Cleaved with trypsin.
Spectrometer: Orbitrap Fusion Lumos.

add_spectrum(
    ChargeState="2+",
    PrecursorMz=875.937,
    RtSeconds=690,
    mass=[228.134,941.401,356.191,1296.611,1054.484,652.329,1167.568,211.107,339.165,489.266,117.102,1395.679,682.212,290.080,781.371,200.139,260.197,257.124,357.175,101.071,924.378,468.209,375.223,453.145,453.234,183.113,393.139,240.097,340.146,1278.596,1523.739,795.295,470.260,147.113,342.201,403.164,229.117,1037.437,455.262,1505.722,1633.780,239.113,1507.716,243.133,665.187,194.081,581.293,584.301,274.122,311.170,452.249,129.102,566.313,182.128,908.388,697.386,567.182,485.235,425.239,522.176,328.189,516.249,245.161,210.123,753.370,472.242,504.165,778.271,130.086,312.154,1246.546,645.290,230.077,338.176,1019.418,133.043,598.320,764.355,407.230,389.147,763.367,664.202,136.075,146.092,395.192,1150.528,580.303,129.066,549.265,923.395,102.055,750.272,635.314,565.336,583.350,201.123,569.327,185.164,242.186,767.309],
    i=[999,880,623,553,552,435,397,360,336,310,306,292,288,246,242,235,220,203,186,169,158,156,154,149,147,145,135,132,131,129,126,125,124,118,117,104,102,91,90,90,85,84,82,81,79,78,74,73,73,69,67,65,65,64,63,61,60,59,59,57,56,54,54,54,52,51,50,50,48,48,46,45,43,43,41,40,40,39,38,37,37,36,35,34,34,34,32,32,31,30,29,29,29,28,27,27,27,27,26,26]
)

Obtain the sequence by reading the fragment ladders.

The 2+ precursor ion, m/z 875.937, has neutral mass 1749.859 Da.

The y-ion series, read from the C-terminus, with a start of 19.018 (water plus a proton):
y1 147.113: +128.095 = K
y2 260.197: +113.084 = L/I
y3 375.223: +115.026 = D
y4 489.266: +114.043 = N
y5 652.329: +163.063 = Y
y6 781.371: +129.042 = E
y7 941.401: +160.030 = C(+57.02)
y8 1054.484: +113.083 = L/I
y9 1167.568: +113.084 = L/I
y10 1296.611: +129.043 = E
y11 1395.679: +99.068 = V
y12 1523.739: +128.060 = Q
Spacing between the final y ion and MH+: 227.13 = tentatively A + R, or L/I + N, or Q + V, order unknown

In the b series, reading runs from the N-terminus and begins at a proton (1.007):
b2 228.134: +227.127 = tentatively A + R, or L/I + N, or Q + V, order unknown
b3 356.191: +128.057 = Q
b4 455.262: +99.071 = V
b5 584.301: +129.039 = E
b6 697.386: +113.085 = L/I

Combined: (227.127 Da)QVELLC(cam)EYNDLK. These steps give only the mass of each gap. Read L as L or I.

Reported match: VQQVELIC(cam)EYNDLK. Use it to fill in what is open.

227.127: VQ, 227.127 by calculation
Its calculated mass is 1749.861 Da, and the precursor gives 1749.859.

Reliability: 99%
Marked peaks: 101.07 imm Q | 102.06 imm E | 129.10 y1-H2O+ | 130.09 y1-NH3+ | 133.04 imm C(cam) | 136.08 imm Y | 147.11 y1+ | 200.14 a2+ | 201.12 int VE-CO | 210.12 b2-H2O+ | 211.11 b2-NH3+ | 228.13 b2+ | 229.12 int VE | 230.08 int ND | 242.19 y2-H2O+ | 243.13 int EL | 257.12 int QQ | 260.20 y2+ | 274.12 int IC(cam) | 290.08 int C(cam)E | 339.17 b3-NH3+ | 342.20 int VEL | 356.19 b3+ | 357.18 int QVE | 375.22 y3+ | 393.14 int YND | 403.16 int IC(cam)E | 453.15 int C(cam)EY | 455.26 b4+ | 470.26 int QVEL | 472.24 y4-NH3+ | 485.24 int QQVE | 489.27 y4+ | 516.25 int ELIC(cam) | 567.18 int C(cam)EYN | 584.30 b5+ | 652.33 y5+ | 697.39 b6+ | 753.37 y12-H2O++ | 763.37 y6-H2O+ | 781.37 y6+ | 923.40 y7-H2O+ | 924.38 y7-NH3+ | 941.40 y7+ | 1054.48 y8+ | 1167.57 y9+ | 1278.60 y10-H2O+ | 1296.61 y10+ | 1395.68 y11+ | 1505.72 y12-H2O+ | 1523.74 y12+ | 1633.78 y13-H2O+